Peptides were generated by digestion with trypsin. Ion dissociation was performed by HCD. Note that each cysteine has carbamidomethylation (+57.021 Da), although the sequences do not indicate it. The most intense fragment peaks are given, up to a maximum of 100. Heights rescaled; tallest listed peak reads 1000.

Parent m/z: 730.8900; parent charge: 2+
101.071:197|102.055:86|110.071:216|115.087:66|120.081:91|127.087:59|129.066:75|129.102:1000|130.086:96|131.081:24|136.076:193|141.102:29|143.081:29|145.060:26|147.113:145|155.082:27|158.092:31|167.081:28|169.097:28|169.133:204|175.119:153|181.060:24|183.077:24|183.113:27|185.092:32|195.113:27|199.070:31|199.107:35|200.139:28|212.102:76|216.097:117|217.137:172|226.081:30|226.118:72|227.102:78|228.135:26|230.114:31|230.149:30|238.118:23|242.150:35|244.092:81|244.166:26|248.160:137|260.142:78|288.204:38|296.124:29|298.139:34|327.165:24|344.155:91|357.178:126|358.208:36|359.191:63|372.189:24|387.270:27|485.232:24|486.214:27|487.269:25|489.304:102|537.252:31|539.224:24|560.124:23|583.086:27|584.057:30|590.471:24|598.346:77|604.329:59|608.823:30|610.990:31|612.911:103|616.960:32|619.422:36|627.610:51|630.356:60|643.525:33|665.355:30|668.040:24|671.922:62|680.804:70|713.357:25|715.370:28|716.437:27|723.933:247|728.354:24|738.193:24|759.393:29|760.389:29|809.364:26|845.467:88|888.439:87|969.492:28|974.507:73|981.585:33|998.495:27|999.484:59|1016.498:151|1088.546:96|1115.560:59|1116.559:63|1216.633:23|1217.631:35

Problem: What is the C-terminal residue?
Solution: K (lysine).

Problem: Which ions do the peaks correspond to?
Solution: imm(Q) = 101.07; imm(E) = 102.06; y1-H2O = 129.10; y1-NH3 = 130.09; y1 = 147.11; a2 = 217.14; y2-H2O = 230.15; y2 = 248.16; y3-H2O = 358.21; y3-NH3 = 359.19; b4 = 487.27; y4 = 489.30; y5 = 604.33; y10^2 = 608.82; y11-H2O^2 = 665.36; y6-NH3 = 715.37; y7 = 845.47; y8 = 974.51; y9 = 1088.55; y10 = 1216.63

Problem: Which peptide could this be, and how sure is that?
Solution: IMKNEIQDLQTK 99%